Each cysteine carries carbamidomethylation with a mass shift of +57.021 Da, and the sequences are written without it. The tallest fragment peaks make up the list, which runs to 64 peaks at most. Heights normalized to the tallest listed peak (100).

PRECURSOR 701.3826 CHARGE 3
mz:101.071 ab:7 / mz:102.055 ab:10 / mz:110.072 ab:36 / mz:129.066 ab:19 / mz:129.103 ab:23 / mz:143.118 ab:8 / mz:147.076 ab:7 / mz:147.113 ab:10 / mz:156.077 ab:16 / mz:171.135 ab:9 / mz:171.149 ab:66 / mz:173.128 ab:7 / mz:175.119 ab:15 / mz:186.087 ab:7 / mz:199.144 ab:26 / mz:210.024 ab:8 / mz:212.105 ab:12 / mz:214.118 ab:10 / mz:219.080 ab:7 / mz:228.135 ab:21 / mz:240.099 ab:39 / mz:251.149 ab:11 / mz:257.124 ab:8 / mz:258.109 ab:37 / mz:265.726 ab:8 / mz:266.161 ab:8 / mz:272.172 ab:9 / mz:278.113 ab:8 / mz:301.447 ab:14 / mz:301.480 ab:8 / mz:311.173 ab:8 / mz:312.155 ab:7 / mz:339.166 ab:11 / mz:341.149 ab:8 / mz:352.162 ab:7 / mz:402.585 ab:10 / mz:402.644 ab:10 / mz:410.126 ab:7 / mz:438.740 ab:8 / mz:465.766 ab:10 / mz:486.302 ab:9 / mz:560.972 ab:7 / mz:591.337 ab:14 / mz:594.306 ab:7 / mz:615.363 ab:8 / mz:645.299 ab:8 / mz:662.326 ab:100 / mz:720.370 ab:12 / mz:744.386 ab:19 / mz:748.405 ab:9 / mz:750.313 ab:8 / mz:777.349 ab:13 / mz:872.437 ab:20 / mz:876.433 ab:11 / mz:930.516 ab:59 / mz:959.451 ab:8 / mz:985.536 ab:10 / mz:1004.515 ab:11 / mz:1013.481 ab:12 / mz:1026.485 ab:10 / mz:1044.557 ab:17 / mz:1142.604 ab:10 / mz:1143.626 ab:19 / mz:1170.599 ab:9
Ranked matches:
- IHLQQQQQLLQEETLPR [0.99]
Theoretical neutral mass: 2101.1280 Da
Precursor mass error: -1.0 ppm
Explained intensity: 18%
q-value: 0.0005
Order taken from the database: I1-H2, L3-Q6, T14-L15
Ion assignments: 175.119 y(1), 272.172 y(2), 486.302 y(4), 744.386 y(6), 872.437 y(7), 985.536 y(8), 251.149 b(2), 748.405 b(6), 438.740 b(7) 2+, 1004.515 b(8), 101.071 immonium Q, 102.055 immonium E, 110.072 immonium H

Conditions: The sample was taken from Sus scrofa domesticus. The proteins were cleaved with trypsin. Instrument used: Q Exactive HF. Fragmentation used: HCD.